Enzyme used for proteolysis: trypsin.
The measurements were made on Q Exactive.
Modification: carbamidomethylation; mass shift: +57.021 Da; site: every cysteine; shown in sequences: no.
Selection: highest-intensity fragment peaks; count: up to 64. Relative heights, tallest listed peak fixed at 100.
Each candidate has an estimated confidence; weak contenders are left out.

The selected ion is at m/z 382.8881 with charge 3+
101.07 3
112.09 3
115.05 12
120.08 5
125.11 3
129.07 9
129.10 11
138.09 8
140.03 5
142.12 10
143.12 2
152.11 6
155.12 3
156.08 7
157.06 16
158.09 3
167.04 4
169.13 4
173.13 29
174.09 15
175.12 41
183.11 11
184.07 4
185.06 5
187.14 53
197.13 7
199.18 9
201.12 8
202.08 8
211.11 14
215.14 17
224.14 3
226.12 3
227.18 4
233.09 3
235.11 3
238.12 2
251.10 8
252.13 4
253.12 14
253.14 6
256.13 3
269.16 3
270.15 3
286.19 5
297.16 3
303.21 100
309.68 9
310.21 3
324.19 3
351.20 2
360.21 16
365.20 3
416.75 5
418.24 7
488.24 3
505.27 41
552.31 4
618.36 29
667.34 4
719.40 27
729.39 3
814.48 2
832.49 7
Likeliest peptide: NSILTLSDKR [confident]
Mods: none
Intensity explained: 71%
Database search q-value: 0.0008
Annotation:
- 303.21: y2
- 187.14: int. LT-CO
- 505.27: y4
- 175.12: y1
- 173.13: int. SI-CO
- 618.36: y5
- 719.40: y6
- 215.14: int. LT
- 360.21: y6++
- 174.09: a2
- 183.11: int. SI-H2O
- 199.18: int. IL-CO
- 309.68: y5++
- 202.08: b2
- 201.12: int. SI
- 418.24: y3
- 832.49: y7
- 197.13: int. LT-H2O
- 253.14: y4++
- 185.06: b2-NH3
- 286.19: y2-NH3
- 416.75: y7++
- 184.07: b2-H2O
- 227.18: int. IL
- 488.24: y4-NH3
- 297.16: b3-H2O
- 158.09: y1-NH3
- 112.09: immonium R-NH3
- 351.20: y6-H2O++
- 814.48: y7-H2O